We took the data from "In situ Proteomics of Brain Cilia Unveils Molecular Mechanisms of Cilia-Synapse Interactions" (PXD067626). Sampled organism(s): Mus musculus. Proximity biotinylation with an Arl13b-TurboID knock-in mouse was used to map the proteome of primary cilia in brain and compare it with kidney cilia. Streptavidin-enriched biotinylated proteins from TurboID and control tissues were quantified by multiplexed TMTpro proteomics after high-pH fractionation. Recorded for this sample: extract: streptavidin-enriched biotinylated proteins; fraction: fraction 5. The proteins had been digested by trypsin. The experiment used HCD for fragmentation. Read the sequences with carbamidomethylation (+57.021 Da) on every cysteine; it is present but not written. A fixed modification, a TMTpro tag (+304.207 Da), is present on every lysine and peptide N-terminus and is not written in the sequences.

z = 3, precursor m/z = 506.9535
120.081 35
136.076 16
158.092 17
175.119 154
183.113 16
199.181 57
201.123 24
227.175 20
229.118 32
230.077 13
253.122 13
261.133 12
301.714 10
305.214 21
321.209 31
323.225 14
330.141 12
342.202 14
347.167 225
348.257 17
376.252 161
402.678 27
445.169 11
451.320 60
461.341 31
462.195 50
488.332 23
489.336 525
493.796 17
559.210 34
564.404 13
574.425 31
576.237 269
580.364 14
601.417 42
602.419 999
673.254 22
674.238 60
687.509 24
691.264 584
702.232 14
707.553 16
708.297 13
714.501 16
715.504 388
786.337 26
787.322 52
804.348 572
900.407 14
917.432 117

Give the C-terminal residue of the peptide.
Arginine, R.

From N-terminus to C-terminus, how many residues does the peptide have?
Residue count: 11.

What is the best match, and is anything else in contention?
AILILDNDGDR (prob. 0.99)

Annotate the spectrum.
y_1-NH3	158.092
y_1	175.119
internal-IL-CO	199.181
internal-LD-CO	201.123
internal-IL	227.175
internal-LD	229.118
internal-DN	230.077
intact tag	305.214
y_3-NH3	330.141
internal-ILD	342.202
y_3	347.167
a_1	348.257
b_1	376.252
y_7^2	402.678
y_4-NH3	445.169
a_2	461.341
y_4	462.195
b_2	489.336
y_5-NH3	559.210
a_3	574.425
y_5	576.237
b_3	602.419
y_6-H2O	673.254
y_6-NH3	674.238
a_4	687.509
y_6	691.264
b_4	715.504
y_7-H2O	786.337
y_7-NH3	787.322
y_7	804.348
y_8-NH3	900.407
y_8	917.432